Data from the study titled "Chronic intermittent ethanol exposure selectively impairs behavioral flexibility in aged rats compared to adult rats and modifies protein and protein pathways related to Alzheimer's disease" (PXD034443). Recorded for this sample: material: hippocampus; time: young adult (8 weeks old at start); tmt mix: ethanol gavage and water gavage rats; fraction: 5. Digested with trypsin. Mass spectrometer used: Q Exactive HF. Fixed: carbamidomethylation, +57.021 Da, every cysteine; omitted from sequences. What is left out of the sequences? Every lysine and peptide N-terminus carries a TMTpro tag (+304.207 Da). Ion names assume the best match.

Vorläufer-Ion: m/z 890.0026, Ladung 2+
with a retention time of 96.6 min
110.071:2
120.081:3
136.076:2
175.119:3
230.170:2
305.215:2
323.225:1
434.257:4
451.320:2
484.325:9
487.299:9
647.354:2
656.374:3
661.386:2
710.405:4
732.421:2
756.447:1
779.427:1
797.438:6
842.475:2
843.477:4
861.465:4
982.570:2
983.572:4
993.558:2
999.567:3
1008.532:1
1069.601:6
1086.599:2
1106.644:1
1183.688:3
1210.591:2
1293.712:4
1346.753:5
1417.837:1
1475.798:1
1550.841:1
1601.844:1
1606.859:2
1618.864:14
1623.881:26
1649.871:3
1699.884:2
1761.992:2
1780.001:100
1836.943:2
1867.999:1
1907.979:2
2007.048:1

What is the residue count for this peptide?
It has 13 residues.

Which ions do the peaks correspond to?
175.119 y1 +R; 487.299 y4 +LAQ; 982.570 y9; 1069.601 y10 +S; 434.257 b1 +E; 710.405 b3 +YL; 797.438 b4 +S; 993.558 b6 +PV; 1106.644 b7 +L; 779.427 b4-H2O; 136.076 imm. Y; 305.215 cleaved tag

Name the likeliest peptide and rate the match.
EYLSPVLADLAQR
Match probability: 0.99
Close rivals: none

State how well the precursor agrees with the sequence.
The calculated value is m/z 890.0022, and the resulting error is +0.4 ppm.

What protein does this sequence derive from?
Ribosome-releasing factor 2, mitochondrial (Gfm2, Q5BJP6), residues 696 to 708.

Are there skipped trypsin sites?
None present.